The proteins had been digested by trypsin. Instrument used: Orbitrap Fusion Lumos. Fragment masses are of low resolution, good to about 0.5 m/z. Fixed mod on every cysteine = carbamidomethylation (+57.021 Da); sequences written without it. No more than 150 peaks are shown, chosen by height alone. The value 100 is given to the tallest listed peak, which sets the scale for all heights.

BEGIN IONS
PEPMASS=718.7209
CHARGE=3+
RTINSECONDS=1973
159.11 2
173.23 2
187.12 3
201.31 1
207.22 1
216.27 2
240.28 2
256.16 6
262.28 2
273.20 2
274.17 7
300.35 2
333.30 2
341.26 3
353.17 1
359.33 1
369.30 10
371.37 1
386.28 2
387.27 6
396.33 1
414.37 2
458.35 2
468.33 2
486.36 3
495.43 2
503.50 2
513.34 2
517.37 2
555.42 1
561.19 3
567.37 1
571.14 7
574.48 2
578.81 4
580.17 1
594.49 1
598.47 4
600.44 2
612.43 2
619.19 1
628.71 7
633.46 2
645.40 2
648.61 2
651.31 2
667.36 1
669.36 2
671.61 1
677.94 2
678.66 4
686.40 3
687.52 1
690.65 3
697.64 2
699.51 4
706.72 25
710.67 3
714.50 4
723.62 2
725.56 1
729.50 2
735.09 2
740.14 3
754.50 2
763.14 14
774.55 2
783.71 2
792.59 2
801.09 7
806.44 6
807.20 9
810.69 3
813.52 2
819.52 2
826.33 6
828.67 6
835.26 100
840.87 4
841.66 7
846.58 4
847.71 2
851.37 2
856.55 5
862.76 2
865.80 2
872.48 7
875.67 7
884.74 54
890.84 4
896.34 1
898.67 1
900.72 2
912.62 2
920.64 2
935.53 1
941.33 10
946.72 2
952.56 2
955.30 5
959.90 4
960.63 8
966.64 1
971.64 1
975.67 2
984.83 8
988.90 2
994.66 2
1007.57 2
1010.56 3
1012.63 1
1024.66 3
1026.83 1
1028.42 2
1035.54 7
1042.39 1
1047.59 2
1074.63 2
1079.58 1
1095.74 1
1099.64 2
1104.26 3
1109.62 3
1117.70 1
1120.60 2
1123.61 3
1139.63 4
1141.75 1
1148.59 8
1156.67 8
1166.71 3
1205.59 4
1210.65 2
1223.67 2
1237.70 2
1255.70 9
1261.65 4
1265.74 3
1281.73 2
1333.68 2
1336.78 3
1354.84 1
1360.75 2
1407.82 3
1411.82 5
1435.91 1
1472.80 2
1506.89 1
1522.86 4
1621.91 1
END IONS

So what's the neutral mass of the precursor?
With 1.00728 as the proton mass, (m/z − 1.00728) × 3 = 2153.141 Da.

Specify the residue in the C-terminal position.
Lysine, i.e. K.

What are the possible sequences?
  DASLVGSIGVVGSRPNAAGLADK [near certain]

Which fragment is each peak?
262.28  y2
333.30  y3
856.55  y9
1099.64  y11
1156.67  y12
578.81  y12^2
1255.70  y13
1411.82  y15
706.72  y15^2
763.14  y16^2
806.44  y17^2
835.26  y18^2
884.74  y19^2
941.33  y20^2
984.83  y21^2
187.12  b2
274.17  b3
387.27  b4
256.16  b3-H2O
369.30  b4-H2O
612.43  b7-H2O
159.11  a2